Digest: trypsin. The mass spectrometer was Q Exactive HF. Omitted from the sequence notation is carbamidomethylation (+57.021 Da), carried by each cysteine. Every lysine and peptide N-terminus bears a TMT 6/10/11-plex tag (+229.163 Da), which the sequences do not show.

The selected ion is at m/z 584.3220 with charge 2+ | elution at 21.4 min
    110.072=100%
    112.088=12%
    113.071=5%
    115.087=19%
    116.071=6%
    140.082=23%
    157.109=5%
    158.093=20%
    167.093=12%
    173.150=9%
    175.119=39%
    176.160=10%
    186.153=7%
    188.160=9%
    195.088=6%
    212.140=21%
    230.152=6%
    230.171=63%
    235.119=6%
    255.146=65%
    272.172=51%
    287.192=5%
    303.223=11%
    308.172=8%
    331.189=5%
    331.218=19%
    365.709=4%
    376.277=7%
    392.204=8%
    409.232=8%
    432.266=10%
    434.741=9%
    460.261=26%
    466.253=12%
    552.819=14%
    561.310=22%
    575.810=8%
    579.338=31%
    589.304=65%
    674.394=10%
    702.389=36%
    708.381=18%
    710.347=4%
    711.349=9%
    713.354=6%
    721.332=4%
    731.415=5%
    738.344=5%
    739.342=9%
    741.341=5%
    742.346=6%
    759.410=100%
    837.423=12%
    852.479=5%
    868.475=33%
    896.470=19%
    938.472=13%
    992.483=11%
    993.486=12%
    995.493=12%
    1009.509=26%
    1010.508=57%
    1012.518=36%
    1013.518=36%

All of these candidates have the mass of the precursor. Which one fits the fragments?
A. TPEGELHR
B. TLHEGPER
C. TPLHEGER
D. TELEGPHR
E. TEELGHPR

TEELGHPR, choice E.

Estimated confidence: near certain
Annotated peaks:
110.072 imm H
112.088 imm R-NH3
157.109 y1-H2O
158.093 y1-NH3
167.093 internal GH-CO
175.119 y1
195.088 internal GH
230.171 cleaved tag
235.119 internal HP
255.146 y2-NH3
272.172 y2
303.223 a1
308.172 internal LGH
331.218 b1
392.204 y3-NH3
409.232 y3
432.266 a2
460.261 b2
466.253 y4
561.310 a3
575.810 precursor-NH3++
579.338 y5
589.304 b3
674.394 a4
702.389 b4
708.381 y6
731.415 a5
759.410 b5
837.423 y7
868.475 a6
896.470 b6